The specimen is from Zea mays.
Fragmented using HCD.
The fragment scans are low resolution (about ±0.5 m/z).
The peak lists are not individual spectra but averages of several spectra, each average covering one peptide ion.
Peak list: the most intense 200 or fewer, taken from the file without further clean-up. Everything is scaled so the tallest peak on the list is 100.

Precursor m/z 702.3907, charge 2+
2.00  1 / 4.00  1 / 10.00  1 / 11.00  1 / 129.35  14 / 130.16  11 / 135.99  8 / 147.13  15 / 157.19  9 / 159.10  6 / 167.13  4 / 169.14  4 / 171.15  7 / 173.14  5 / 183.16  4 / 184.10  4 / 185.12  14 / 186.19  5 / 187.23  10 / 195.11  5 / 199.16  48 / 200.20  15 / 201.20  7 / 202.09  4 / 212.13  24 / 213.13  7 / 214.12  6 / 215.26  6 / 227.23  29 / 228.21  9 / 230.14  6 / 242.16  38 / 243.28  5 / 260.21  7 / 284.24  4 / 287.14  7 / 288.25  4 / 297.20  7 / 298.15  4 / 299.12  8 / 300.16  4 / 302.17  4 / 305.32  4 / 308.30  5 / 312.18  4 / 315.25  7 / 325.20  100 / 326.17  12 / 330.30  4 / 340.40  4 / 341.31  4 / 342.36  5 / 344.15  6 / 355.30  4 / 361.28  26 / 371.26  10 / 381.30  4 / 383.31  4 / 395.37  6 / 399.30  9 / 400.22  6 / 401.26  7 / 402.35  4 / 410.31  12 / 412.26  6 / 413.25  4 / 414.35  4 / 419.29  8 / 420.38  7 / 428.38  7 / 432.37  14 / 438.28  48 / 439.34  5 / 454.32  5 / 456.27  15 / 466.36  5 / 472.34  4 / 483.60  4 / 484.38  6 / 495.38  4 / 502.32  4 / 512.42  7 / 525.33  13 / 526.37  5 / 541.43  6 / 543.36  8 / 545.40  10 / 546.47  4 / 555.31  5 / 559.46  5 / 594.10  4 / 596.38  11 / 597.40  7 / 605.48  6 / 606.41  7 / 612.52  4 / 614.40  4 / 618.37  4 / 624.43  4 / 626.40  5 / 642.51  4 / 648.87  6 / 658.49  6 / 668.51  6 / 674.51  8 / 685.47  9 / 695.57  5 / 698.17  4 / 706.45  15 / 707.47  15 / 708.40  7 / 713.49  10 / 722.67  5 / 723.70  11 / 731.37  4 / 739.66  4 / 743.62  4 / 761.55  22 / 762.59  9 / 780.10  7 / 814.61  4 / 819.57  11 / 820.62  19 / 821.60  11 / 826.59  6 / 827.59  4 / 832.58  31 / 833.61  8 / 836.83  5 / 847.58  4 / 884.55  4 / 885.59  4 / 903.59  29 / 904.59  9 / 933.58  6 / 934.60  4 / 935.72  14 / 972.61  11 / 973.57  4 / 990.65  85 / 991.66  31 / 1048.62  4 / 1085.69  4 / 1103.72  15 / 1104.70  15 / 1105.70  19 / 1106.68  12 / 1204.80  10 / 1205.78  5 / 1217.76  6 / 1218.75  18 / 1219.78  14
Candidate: AQTLSAASELATLK - almost certain
Modified residues: none
Chemical formula: C60H106N16O22
Calculated monoisotopic mass: 1402.7668 Da
Order not shown by the fragments: A1-Q2
Fragment matches:
147.13,y1
183.16,b2-NH3
200.20,b2
242.16,y2-H2O
260.21,y2
284.24,b3-NH3
361.28,y3
432.37,y4
484.38,b5-NH3
545.40,y5
546.47,y5 M+1
555.31,b6-NH3
626.40,b7-NH3
674.51,y6
713.49,b8-NH3
761.55,y7
762.59,y7 M+1
814.61,y8-H2O
832.58,y8
833.61,y8 M+1
903.59,y9
904.59,y9 M+1
972.61,b10
990.65,y10
991.66,y10 M+1
1085.69,y11-H2O
1103.72,y11
1204.80,y12
1205.78,y12 M+1